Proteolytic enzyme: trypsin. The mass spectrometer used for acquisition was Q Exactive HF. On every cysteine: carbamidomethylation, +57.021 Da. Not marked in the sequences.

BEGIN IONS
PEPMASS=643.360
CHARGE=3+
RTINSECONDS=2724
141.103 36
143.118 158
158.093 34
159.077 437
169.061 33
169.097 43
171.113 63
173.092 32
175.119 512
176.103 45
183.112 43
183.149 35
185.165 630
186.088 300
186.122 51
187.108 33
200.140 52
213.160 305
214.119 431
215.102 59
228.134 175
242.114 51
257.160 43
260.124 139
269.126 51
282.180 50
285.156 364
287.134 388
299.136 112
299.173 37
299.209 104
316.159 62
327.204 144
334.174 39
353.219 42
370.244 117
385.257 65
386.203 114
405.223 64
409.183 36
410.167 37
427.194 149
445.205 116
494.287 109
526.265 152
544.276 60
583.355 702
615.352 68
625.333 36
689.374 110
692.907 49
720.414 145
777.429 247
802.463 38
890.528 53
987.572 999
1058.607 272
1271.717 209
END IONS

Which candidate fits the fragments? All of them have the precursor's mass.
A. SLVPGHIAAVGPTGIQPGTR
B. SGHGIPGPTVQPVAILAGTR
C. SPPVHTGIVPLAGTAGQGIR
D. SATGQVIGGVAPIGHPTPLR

The answer is SATGQVIGGVAPIGHPTPLR, option D. Totals of matched b and y ions: 1 for A, 1 for B, 1 for C and 15 for D.

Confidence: 99%
Assigned peaks: 987.57 y9, 583.36 y5, 185.17 internal VI-CO, 175.12 y1, 159.08 b2, 214.12 internal GGV, 287.13 internal TGQ, 285.16 internal GQV, 213.16 internal VI, 186.09 internal GQ, 1058.61 y10, 777.43 y7, 1271.72 y13, 228.13 internal QV, 143.12 internal IG-CO, 526.27 b6-H2O, 427.19 b5-H2O, 720.41 y6, 327.20 internal VIGG, 260.12 b3, 445.21 b5, 386.20 internal TGQV, 299.14 b4-H2O, 494.29 y9++, 385.26 y3, 405.22 internal PIGH, 171.11 internal IG, 544.28 b6, 890.53 y8, 200.14 internal QV-CO, 242.11 b3-H2O, 269.13 internal TGQ-H2O, 282.18 internal API, 692.91 y14++, 169.10 internal AP, 141.10 internal AP-CO, 158.09 y1-NH3, 173.09 internal AT